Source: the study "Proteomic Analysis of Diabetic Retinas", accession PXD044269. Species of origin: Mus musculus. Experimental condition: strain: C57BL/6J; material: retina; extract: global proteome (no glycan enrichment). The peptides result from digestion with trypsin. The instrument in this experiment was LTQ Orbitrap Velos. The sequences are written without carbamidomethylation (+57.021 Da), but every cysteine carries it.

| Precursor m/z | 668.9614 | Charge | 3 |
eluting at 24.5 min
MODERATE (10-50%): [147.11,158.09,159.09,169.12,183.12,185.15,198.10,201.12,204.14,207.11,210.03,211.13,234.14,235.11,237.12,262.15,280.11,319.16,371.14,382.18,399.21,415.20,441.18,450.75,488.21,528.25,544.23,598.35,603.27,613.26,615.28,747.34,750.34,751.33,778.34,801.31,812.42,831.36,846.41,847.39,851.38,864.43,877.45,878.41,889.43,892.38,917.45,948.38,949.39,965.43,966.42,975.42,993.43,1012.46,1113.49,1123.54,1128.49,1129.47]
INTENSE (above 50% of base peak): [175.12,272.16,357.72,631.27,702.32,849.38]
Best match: REEESFNTYFSSEHSR [99%]
PTMs: none; Precursor error: +0.7 ppm; Share of listed intensity explained: 50%; Backbone bonds with an ion: 13 of 15
Marked peaks: 158.09 [y1-NH3], 175.12 [y1], 262.15 [y2], 382.18 [y3-NH3], 399.21 [y3], 415.20 [b3], 488.21 [b8-H2O++], 528.25 [y4], 544.23 [b4], 613.26 [b5-H2O], 615.28 [y5], 631.27 [b5], 702.32 [y6], 750.34 [a6], 778.34 [b6], 849.38 [y7], 851.38 [y14-H2O++], 892.38 [b7], 965.43 [a8], 975.42 [b8-H2O], 993.43 [b8], 1012.46 [y8], 1113.49 [y9]